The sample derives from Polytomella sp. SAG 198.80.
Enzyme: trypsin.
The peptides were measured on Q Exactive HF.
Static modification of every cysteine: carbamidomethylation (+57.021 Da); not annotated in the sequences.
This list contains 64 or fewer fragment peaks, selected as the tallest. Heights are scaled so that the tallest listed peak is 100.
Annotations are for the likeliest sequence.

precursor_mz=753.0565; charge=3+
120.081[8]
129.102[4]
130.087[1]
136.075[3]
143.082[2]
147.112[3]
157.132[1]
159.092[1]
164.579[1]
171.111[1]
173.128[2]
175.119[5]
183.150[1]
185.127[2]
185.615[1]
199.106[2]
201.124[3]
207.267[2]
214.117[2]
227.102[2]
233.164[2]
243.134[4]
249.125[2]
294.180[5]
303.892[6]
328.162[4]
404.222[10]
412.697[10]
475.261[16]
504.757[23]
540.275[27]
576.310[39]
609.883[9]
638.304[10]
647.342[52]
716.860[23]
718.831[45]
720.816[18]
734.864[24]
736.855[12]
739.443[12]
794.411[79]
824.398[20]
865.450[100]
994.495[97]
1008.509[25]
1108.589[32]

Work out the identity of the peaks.
175.119 (y1 +R); 404.222 (y4 +SAA); 475.261 (y5 +A); 576.310 (y6 +T); 647.342 (y7 +A); 794.411 (y8 +F); 865.450 (y9 +A); 994.495 (y10 +E); 143.082 (b2 +AA); 214.117 (b3 +A); 328.162 (b4 +N); 824.398 (b9); 1008.509 (b11 +LA); 157.132 (int LA-CO); 171.111 (int AV); 185.127 (int LA); 243.134 (int LE); 120.081 (immonium F)

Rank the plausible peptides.
1) AAANAVNDPLAAALEAFATASAAR (99%)

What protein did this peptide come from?
AB hydrolase-1 domain-containing protein (PPAR00522_LOCUS13068, A0A7S0YI64, Polytomella parva), residues 319 to 342.

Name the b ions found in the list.
b2, b3, b4, b9 and b11.

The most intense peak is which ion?
m/z 865.450 represents y9, namely the last 9 residues (AFATASAAR), charge 1+.

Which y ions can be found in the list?
y1, y4, y5, y6, y7, y8, y9 and y10.